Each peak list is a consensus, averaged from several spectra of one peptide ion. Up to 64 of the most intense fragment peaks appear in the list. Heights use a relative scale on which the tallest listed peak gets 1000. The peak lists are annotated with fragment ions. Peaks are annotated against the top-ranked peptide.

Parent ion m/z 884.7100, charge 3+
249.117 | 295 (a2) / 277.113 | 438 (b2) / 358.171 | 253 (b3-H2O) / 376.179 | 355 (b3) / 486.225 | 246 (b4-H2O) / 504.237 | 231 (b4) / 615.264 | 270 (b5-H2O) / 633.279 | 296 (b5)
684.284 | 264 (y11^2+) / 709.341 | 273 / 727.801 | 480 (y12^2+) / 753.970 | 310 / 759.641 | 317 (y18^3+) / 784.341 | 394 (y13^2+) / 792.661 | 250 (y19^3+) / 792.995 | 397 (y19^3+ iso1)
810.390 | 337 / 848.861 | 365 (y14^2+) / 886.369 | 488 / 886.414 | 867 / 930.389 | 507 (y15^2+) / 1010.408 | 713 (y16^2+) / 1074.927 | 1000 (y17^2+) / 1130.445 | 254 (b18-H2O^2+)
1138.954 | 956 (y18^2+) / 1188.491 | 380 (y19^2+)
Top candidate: EFVQEC(+57.02)YELSAEYENDRDEAR
Match confidence: good, 90%
Modified residues: carbamidomethylation on C6; Chemical formula: C111H162N30O44S; Calculated mass: 2651.1082 Da; Matched intensity: 79%; Order not fixed by the main ion series: E1-F2, A11-R21

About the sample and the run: Sample species: Zea mays. The experiment used CID for fragmentation.